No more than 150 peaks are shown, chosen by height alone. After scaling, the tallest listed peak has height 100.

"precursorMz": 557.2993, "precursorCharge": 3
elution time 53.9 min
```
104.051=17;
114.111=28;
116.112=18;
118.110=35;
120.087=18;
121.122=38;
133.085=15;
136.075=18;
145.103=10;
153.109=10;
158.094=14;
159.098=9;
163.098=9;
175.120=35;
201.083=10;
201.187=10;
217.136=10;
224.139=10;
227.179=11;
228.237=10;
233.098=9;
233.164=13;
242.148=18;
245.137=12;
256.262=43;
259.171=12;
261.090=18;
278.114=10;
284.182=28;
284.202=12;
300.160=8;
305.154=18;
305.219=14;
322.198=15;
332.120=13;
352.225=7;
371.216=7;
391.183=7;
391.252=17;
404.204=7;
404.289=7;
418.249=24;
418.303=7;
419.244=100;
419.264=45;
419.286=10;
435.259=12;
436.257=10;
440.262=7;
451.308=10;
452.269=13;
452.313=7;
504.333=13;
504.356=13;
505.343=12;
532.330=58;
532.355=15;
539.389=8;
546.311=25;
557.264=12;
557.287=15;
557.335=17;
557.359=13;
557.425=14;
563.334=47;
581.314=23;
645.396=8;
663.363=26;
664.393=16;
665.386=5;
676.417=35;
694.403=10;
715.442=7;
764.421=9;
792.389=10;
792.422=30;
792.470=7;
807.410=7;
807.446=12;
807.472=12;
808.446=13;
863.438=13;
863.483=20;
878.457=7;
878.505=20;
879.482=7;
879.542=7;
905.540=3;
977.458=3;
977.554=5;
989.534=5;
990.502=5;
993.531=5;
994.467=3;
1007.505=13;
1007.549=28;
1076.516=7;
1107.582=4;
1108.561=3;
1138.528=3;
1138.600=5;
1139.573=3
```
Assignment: (+304.21)-NIMEAMLQLFR
Est. probability: 99%
Mods: an iTRAQ 8-plex tag on the N-terminus
Chemical formula: C67[13C]7H124N19[15N]O19S2
Calculated monoisotopic mass: 1668.8998 Da
Error: -14.2 ppm
Intensity explained: 35%
Bonds covered: 8 of 10
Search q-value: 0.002
From protein: SEC7 domain-containing protein (GBF1, A0ABI7X8I3)
Protein positions: 1054-1064
Taxon: Felis catus
Neutral mass: 1668.876 Da
Residues the ladder does not order: Q8-F10
Matched peaks: 175.120 [y1 +R], 563.334 [y4 +QLF], 676.417 [y5 +L], 807.446 [y6 +M], 878.505 [y7 +A], 1007.549 [y8 +E], 1138.600 [y9 +M], 419.264 [b1 +(+304.21)-N], 532.330 [b2 +I], 792.422 [b4 +ME], 1107.582 [b7 +AML], 158.094 [y1-NH3], 418.249 [y3-NH3], 546.311 [y4-NH3], 989.534 [y8-H2O], 990.502 [y8-NH3], 977.458 [b6-NH3], 504.356 [a2], 104.051 [imm(M)], 114.111 [tag reporter], 116.112 [tag reporter], 118.110 [tag reporter], 121.122 [tag reporter]

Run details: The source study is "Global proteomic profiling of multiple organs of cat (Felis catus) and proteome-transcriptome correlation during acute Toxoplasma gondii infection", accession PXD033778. The origin of the sample is Felis catus. Digestion protease: trypsin. The instrument used was TripleTOF 5600.